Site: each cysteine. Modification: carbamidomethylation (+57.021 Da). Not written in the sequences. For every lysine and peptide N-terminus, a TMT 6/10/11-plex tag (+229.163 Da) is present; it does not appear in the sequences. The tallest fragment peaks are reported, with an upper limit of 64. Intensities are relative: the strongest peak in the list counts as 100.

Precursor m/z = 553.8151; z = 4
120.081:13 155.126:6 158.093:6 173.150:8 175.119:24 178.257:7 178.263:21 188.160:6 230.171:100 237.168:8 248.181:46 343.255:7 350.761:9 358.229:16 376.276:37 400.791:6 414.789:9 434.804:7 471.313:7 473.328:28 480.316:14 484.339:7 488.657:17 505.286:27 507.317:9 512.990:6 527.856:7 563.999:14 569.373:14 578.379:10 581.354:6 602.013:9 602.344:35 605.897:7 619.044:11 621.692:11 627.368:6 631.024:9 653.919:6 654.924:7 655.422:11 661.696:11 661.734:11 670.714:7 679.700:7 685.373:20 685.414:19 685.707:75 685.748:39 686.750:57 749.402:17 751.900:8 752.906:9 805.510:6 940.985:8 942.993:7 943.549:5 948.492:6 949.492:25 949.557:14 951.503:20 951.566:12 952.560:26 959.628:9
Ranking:
#1 LKQMEDEKNSFR, near certain
Modified residues: only the fixed ones; Elemental formula: C88[13C]12H165N22[15N]3O28S; Theoretical neutral mass: 2211.2290 Da; Matched intensity: 25%; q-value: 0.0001; Precursor neutral mass: 2211.231 Da
Peak annotations:
* 120.081 = imm. F
* 158.093 = y1-NH3
* 175.119 = y1
* 230.171 = tag ion
* 343.255 = b1
* 350.761 = b2(2+)
* 414.789 = b3(2+)
* 505.286 = y6(2+)
* 563.999 = b8(3+)
* 602.013 = b9(3+)
* 602.344 = b6(2+)
* 631.024 = b10(3+)

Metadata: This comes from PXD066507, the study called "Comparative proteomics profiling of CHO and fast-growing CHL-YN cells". Sample origin: Cricetulus griseus. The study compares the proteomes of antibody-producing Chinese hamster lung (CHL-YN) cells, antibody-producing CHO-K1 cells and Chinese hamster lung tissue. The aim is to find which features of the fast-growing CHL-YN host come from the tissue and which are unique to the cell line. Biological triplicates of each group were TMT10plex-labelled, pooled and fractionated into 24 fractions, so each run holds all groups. Sample details: tmt channels: CHO-K1-IgG cells, CHL-YN-IgG cells, lung tissue (triplicates); fraction: 24. Proteins were digested with trypsin. These are HCD spectra acquired on Orbitrap Fusion Lumos.